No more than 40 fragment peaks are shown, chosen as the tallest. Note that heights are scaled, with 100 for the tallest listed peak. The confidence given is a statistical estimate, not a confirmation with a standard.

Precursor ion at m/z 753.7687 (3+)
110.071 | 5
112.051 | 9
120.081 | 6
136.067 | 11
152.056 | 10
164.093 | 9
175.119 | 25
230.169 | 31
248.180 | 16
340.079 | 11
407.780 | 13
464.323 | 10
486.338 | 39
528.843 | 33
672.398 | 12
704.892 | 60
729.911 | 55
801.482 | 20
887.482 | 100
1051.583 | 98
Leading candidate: [TMT6plex]-NLK[TMT6plex]LEGTEDLSDVLVR
ID confidence: fairly high, 90%
Not ruled out: nothing close
Chemical formula: C93[13C]8H173N23[15N]2O32
Theoretical neutral mass: 2258.2888 Da
Mass error: -2.0 ppm
Cleavages seen: 7 of 15
Source protein: Condensin complex subunit 2 (NCAPH, Q15003)
Taxon: Homo sapiens
Marked peaks: y(1) at 175.119, y(4) at 486.338, y(7) at 801.482, b(3)²⁺ at 407.780, b(4)²⁺ at 464.323, b(5)²⁺ at 528.843, b(8)²⁺ at 672.398, b(9)²⁺ at 729.911, b(12)²⁺ at 887.482, intact tag at 230.169

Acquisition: Organism of origin: Homo sapiens. Sample conditions: strain: NCI-H1155; material: cells; health: lung cancer cell line; dose: 1 µM; time: 3 h; extract: IMAC phosphopeptide enrichment; tmt channels: DMSO vehicle, foretinib, cabozantinib (duplicates each). The enzyme used for digestion was trypsin. The spectra were recorded on Q Exactive.